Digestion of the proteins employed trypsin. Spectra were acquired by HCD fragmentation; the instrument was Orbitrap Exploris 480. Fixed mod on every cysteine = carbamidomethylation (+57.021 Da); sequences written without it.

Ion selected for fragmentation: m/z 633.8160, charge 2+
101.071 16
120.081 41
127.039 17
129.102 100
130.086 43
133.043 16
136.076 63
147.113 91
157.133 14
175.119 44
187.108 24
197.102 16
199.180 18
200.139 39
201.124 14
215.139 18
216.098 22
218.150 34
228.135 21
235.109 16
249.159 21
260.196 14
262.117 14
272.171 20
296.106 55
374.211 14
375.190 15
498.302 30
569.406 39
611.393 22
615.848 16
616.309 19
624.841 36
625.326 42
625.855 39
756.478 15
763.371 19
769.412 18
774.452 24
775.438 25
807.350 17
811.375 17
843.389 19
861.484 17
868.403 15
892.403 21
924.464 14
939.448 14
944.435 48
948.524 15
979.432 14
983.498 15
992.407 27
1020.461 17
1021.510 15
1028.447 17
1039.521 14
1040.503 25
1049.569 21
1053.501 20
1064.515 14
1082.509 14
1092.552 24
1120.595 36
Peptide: GRELCFESLR (highly likely, 90%)
PTMs: only the fixed ones; Chemical formula: C53H87N17O17S; Precursor error: -1.0 ppm; Share of listed intensity explained: 14%; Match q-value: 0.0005; Order not shown by the fragments: G1-R2, C5-F6
Matched peaks: {"120.08": "F immonium", "133.04": "C(cam) immonium", "175.12": "y1", "197.10": "b2-NH3", "763.37": "b6", "811.38": "y6", "892.40": "b7", "924.46": "y7", "979.43": "b8", "1053.50": "y8"}
Probable co-eluting peptide: RLIDIYSSTAK (2+, m/z 633.86): y1 147.11, y2 218.15, b4 498.30, b5 611.39, y7 769.41, b6 774.45, b7 861.48, b9 1049.57, b10 1120.60